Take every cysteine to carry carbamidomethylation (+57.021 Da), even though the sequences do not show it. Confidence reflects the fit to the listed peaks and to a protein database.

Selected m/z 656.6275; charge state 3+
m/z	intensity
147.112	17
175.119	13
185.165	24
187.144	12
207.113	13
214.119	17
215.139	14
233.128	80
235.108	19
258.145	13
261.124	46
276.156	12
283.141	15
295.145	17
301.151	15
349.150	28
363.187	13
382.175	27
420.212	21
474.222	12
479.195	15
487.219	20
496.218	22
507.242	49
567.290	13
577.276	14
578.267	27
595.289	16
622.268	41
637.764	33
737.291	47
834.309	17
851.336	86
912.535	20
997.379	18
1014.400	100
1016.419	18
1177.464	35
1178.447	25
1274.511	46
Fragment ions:
147.112,y_1
276.156,y_2
363.187,y_3
420.212,y_4
507.242,y_5
622.268,y_6
737.291,y_7
851.336,y_8
1014.400,y_9
1177.464,y_10
1274.511,y_11
637.764,y_11^2
214.119,b_2
301.151,b_3
595.289,b_5
258.145,y_2-H2O
834.309,y_8-NH3
997.379,y_9-NH3
283.141,b_3-H2O
577.276,b_5-H2O
578.267,b_5-NH3
567.290,a_5
207.113,int(SF-CO)
233.128,int(PY-CO)
235.108,int(SF)
261.124,int(PY)
295.145,int(FF)
349.150,int(NSF)
382.175,int(SFF)
496.218,int(NSFF)
Best candidate: VNSFFVPYYNDDSGSEK
Confidence: 99%
Molecular formula: C89H122N20O31; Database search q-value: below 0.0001; Observed mass: 1966.861 Da; Stretches of unproven order: V1-N2

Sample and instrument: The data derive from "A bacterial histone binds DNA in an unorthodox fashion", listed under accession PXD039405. The sample: organism: Bdellovibrio bacteriovorus; material: cells; extract: whole cell extract; method: Q Exactive, HCD, 120 min gradient. The enzyme used for digestion was trypsin. The method of fragmentation was HCD.